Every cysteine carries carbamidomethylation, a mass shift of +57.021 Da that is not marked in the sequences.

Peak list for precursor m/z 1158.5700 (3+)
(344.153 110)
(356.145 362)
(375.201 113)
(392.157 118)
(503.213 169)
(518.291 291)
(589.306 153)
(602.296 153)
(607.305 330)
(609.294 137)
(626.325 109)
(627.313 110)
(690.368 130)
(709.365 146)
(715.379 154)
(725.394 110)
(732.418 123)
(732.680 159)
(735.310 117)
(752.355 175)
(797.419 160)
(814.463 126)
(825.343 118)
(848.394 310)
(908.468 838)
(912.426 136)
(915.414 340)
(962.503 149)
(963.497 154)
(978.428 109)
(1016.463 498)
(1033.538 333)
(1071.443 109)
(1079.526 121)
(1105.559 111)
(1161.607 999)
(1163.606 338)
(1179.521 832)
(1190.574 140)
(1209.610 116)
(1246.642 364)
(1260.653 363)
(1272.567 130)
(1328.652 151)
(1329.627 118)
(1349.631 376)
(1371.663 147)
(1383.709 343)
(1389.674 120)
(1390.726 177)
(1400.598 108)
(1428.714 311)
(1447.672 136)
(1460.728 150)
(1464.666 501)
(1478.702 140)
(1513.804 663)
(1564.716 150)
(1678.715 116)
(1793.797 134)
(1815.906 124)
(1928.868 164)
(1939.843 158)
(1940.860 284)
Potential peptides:
  IATSAYIPLNNYLVFN[Deamidated]DVDGLYTYTFEAER [60%]
  IATSAYIPLNNYLVFNDVDGLYTYTFEAER with an M+1 precursor [15%]
  IATSAYIPLNN[Deamidated]YLVFNDVDGLYTYTFEAER [5%]
  IATSAYIPLN[Deamidated]NYLVFNDVDGLYTYTFEAER [5%]
Organism: Homo sapiens
Precursor neutral mass: 3472.688 Da
Peak assignments (best match):
y3 375.201
y6 752.355
y7 915.414
y8 1016.463
y9 1179.521
y11 1349.631
y12 1464.666
y15 1793.797
y16 1940.860
y21++ 1272.567
b6 607.305
b6-H2O 589.306
NNY internal 392.157
PLNNYL internal 715.379

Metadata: The sample comes from Homo sapiens. The sample: strain: OVISE; material: cultured cells; genotype: ARID1A mutant with tet-inducible wild-type ARID1A; treatment: vehicle (DMSO); time: 96 h; medium: RPMI 1640 with 10% fetal calf serum. Digestion protease: trypsin. How were the ions fragmented? By HCD.